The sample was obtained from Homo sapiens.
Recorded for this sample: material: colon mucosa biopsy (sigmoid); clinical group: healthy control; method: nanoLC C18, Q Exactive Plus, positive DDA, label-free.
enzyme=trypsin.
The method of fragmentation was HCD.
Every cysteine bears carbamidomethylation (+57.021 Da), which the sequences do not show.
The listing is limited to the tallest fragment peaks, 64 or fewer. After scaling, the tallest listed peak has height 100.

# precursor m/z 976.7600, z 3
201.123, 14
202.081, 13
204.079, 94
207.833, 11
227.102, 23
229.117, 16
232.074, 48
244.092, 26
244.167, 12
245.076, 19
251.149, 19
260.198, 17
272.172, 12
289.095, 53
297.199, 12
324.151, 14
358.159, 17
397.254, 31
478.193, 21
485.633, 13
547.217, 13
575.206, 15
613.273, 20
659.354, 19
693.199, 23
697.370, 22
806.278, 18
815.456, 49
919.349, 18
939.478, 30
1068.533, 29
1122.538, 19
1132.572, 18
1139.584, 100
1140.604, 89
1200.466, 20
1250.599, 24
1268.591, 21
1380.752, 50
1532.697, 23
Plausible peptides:
1. CAGCDELIFSNEYTQ[+0.9840]AENQNWHLK [60%]
2. CAGCDELIFSNEYTQAENQNWHLK at M+1 [35%]
The 1 Da shift has two readings: isotope or deamidation.
Assignments (best match): 202.081 int(SN), 204.079 a2, 232.074 b2, 244.092 int(NE), 245.076 int(DE), 251.149 int(HL), 260.198 y2, 289.095 b3, 358.159 int(DEL), 397.254 y3, 478.193 int(FSNE), 693.199 b6, 697.370 y5, 806.278 b7, 919.349 b8, 939.478 y7, 1068.533 y8, 1122.538 y9-NH3, 1250.599 y10-H2O, 1268.591 y10, 1532.697 y12